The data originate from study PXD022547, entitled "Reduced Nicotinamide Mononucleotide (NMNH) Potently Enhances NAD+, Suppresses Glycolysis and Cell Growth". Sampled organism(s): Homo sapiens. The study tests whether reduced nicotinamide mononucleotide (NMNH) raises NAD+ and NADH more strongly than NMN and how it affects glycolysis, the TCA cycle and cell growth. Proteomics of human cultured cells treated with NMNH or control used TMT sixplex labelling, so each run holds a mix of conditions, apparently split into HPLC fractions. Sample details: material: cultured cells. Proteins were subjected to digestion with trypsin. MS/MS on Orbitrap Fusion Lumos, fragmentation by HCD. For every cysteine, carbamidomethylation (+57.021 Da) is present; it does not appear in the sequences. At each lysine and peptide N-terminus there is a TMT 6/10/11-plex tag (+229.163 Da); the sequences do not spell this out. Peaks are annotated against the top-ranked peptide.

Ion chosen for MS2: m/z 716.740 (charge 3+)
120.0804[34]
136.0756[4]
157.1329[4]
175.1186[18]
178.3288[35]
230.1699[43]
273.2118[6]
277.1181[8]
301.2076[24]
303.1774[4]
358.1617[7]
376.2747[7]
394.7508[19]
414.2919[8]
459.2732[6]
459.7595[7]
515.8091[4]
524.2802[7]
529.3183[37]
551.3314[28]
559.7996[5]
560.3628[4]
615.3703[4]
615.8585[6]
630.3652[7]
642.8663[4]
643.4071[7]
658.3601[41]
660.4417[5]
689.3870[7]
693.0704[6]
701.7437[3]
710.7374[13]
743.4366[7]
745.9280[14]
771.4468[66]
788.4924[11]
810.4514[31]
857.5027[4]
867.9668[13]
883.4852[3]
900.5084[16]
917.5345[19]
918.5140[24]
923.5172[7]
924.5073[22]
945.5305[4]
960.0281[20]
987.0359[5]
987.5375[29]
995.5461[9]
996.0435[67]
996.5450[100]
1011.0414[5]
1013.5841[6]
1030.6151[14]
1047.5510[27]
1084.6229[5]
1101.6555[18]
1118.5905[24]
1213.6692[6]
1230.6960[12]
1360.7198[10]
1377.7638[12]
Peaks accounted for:
120.0804: immonium F
175.1186: y1
230.1699: whole tag
273.2118: a1
277.1181: internal FE
301.2076: b1
303.1774: y2
358.1617: internal LDE
394.7508: y4 2+
414.2919: b2
459.2732: y5 2+
515.8091: y6 2+
529.3183: b3
551.3314: y7 2+
615.8585: y8 2+
630.3652: a4
643.4071: y3-NH3
658.3601: b4
660.4417: y3
689.3870: y9 2+
710.7374: precursor-H2O 3+
745.9280: y10 2+
771.4468: b5
788.4924: y4
810.4514: y11 2+
867.9668: y12 2+
900.5084: b6-H2O
917.5345: y5
918.5140: b6
923.5172: b12 2+
924.5073: y13 2+
987.5375: b13 2+
1013.5841: y6-NH3
1030.6151: y6
1047.5510: b7
1084.6229: y7-NH3
1101.6555: y7
1118.5905: b8
1213.6692: b9-H2O
1230.6960: y8
1360.7198: b10
1377.7638: y9
Matches:
1) ALDELFEAIEQKQR: 0.99
Modifications: only the fixed ones
Cleavages seen: 13 of 13
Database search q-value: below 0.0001
From protein: Inverted formin-2 (INF2, Q27J81)
Location: 878-891
Organism: Homo sapiens
Stretches of unproven order: none